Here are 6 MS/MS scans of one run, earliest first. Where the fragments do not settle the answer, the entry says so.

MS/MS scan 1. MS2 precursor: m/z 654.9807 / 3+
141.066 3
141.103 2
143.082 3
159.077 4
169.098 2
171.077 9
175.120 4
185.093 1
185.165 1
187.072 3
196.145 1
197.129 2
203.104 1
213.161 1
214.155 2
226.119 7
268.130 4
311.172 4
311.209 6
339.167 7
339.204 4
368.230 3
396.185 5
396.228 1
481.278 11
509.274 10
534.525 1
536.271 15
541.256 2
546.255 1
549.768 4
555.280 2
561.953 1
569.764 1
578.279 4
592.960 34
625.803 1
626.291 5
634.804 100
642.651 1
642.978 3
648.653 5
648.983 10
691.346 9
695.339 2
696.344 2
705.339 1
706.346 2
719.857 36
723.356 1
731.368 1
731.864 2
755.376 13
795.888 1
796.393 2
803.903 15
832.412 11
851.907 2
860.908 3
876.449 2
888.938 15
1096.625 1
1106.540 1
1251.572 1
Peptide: GEPGPSGLP(ox)GPP(ox)GERGGP(ox)GSR 0.35
What each peak is:
* 143.08 = internal-P(ox)G-CO
* 159.08 = a(2)
* 171.08 = internal-P(ox)G
* 175.12 = y(1)
* 185.09 = internal-PS
* 187.07 = b(2)
* 268.13 = internal-P(ox)GP
* 339.17 = internal-PGPS
* 509.27 = internal-PGPSGL
* 541.26 = y(11)-NH3^2
* 549.77 = y(11)^2
* 569.76 = y(12)-NH3^2
* 578.28 = y(12)^2
* 592.96 = y(19)^3
* 625.80 = y(13)-H2O^2
* 626.29 = y(13)-NH3^2
* 634.80 = y(13)^2
* 648.98 = prec-H2O^3
* 691.35 = y(14)^2
* 695.34 = b(8)
* 719.86 = y(15)^2
* 888.94 = y(19)^2
* 1251.57 = y(13)-NH3

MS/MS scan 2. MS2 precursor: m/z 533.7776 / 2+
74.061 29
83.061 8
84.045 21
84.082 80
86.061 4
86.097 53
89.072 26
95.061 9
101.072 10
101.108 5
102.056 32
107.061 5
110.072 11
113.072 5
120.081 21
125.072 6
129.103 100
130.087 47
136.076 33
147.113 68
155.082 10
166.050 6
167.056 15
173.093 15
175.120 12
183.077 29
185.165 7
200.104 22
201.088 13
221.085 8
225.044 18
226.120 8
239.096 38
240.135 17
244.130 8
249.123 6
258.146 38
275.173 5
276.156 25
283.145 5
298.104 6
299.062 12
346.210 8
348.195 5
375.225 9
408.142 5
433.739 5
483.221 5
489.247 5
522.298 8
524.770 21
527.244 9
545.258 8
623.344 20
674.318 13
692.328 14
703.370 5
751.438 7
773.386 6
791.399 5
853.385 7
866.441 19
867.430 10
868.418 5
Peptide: (fo)-ATDKTFVEK 0.85
What each peak is:
* 74.06 = imm(T)
* 84.05 = imm(E-H2O)
* 84.08 = imm(K-NH3)
* 101.11 = imm(K)
* 102.06 = imm(E)
* 120.08 = imm(F)
* 129.10 = y(1)-H2O
* 130.09 = y(1)-NH3
* 147.11 = y(1)
* 173.09 = a(2)
* 183.08 = b(2)-H2O
* 201.09 = b(2)
* 258.15 = y(2)-H2O
* 276.16 = y(2)
* 298.10 = b(3)-H2O
* 348.20 = internal-TFV
* 375.23 = y(3)
* 433.74 = y(7)^2
* 522.30 = y(4)
* 524.77 = prec-H2O^2
* 527.24 = b(5)-H2O
* 545.26 = b(5)
* 623.34 = y(5)
* 674.32 = b(6)-H2O
* 692.33 = b(6)
* 751.44 = y(6)
* 773.39 = b(7)-H2O
* 791.40 = b(7)

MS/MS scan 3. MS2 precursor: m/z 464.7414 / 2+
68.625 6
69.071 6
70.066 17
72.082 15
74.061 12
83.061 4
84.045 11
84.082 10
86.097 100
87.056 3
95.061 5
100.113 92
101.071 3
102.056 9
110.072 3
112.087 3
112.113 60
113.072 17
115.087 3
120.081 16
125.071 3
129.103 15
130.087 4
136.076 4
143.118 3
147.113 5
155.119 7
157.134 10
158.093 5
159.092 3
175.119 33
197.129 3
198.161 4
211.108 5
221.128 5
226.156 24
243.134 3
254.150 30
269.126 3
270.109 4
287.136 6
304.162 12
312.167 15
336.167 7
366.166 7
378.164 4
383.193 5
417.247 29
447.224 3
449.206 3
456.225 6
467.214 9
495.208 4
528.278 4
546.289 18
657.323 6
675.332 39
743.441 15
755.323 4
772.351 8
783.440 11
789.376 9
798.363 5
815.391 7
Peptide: (+26)-INEEIER 0.85
What each peak is:
* 84.05 = imm(E-H2O)
* 86.10 = imm(L/I)
* 87.06 = imm(N)
* 102.06 = imm(E)
* 112.09 = imm(R-NH3)
* 112.11 = a(1)
* 158.09 = y(1)-NH3
* 175.12 = y(1)
* 226.16 = a(2)
* 243.13 = internal-EI
* 254.15 = b(2)
* 287.14 = y(2)-NH3
* 304.16 = y(2)
* 366.17 = b(3)-NH3
* 383.19 = b(3)
* 417.25 = y(3)
* 456.23 = prec-NH3^2
* 495.21 = b(4)-NH3
* 528.28 = y(4)-H2O
* 546.29 = y(4)
* 657.32 = y(5)-H2O
* 675.33 = y(5)
* 772.35 = y(6)-NH3
* 789.38 = y(6)

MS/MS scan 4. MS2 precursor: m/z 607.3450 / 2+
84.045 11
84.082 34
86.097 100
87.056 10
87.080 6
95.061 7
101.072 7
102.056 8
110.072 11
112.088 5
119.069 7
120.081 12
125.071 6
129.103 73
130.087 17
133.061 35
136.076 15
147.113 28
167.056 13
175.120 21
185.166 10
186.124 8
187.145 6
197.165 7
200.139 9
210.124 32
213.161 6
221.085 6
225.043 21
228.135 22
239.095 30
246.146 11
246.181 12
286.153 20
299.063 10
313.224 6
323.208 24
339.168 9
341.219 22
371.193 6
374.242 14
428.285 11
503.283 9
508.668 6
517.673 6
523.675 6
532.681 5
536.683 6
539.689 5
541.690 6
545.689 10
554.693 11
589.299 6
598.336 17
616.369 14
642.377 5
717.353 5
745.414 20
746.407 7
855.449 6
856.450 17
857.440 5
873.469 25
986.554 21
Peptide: (fo)-AKLQELEGAVK 0.80; AK(fo)LQELEGAVK 0.10
These differ only in where the modification sits.
What each peak is, taking the likeliest candidate:
* 84.05 = imm(E-H2O)
* 84.08 = imm(K-NH3)
* 86.10 = imm(L/I)
* 101.07 = imm(Q)
* 102.06 = imm(E)
* 129.10 = y(1)-H2O
* 130.09 = y(1)-NH3
* 147.11 = y(1)
* 200.14 = a(2)
* 210.12 = b(2)-H2O
* 228.14 = b(2)
* 246.18 = y(2)
* 313.22 = a(3)
* 323.21 = b(3)-H2O
* 341.22 = b(3)
* 371.19 = internal-LQE
* 374.24 = y(4)
* 503.28 = y(5)
* 598.34 = prec-H2O^2
* 616.37 = y(6)
* 745.41 = y(7)
* 856.45 = y(8)-NH3
* 873.47 = y(8)
* 986.55 = y(9)

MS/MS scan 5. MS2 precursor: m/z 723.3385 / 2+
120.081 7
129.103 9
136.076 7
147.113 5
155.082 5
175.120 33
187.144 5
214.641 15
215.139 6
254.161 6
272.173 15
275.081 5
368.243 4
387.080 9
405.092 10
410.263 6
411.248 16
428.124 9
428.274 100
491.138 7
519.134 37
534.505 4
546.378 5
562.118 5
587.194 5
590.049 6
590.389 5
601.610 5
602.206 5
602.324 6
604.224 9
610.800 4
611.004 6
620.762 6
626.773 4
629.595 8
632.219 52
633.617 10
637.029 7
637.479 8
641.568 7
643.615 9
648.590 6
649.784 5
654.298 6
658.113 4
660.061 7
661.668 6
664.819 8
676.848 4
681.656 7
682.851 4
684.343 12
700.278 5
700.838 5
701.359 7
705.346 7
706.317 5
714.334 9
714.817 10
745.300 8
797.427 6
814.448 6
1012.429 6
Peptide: C(pyrocam)TC(cam)NLLGTDPRR 0.70
What each peak is:
* 175.12 = y(1)
* 254.16 = internal-PR
* 275.08 = internal-C(cam)N
* 387.08 = b(3)-H2O
* 405.09 = b(3)
* 410.26 = y(3)-H2O
* 411.25 = y(3)-NH3
* 428.27 = y(3)
* 491.14 = a(4)
* 519.13 = b(4)
* 604.22 = a(5)
* 632.22 = b(5)
* 684.34 = y(6)-NH3
* 714.33 = prec-H2O^2
* 714.82 = prec-NH3^2
* 745.30 = b(6)
* 797.43 = y(7)-NH3
* 814.45 = y(7)

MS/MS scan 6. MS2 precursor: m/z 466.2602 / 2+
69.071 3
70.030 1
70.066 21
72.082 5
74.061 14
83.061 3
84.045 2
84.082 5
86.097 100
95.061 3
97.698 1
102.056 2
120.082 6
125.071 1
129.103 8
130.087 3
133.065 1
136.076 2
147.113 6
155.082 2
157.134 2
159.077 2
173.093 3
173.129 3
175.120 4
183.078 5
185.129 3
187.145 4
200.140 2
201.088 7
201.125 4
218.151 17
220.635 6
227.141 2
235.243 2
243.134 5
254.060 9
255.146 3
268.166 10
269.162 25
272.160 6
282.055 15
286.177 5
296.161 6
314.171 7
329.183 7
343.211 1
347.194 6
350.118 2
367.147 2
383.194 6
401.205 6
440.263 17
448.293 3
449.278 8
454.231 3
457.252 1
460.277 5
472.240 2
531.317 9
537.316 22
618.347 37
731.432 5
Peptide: (fo)-ATISALEAK 0.90
What each peak is:
* 74.06 = imm(T)
* 84.05 = imm(E-H2O)
* 84.08 = imm(K-NH3)
* 86.10 = imm(L/I)
* 102.06 = imm(E)
* 129.10 = y(1)-H2O
* 130.09 = y(1)-NH3
* 147.11 = y(1)
* 157.13 = internal-AL-CO
* 159.08 = internal-SA
* 173.09 = a(2)
* 183.08 = b(2)-H2O
* 185.13 = internal-AL
* 200.14 = y(2)-H2O
* 201.09 = b(2)
* 201.13 = y(2)-NH3
* 218.15 = y(2)
* 243.13 = internal-LE
* 272.16 = internal-ISA
* 286.18 = a(3)
* 296.16 = b(3)-H2O
* 314.17 = b(3)
* 329.18 = y(3)-H2O
* 347.19 = y(3)
* 383.19 = b(4)-H2O
* 401.21 = b(4)
* 454.23 = b(5)-H2O
* 457.25 = prec-H2O^2
* 460.28 = y(4)
* 472.24 = b(5)
* 531.32 = y(5)
* 618.35 = y(6)
* 731.43 = y(7)

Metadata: The study covers Homo sapiens and Mus musculus. Sample conditions: material: cortex; genotype: wild type; treatment: immunoprecipitation with anti-CUL3; time: adult; extract: immunoprecipitate. Protease: trypsin. Fragmentation by HCD; spectra measured on Q Exactive.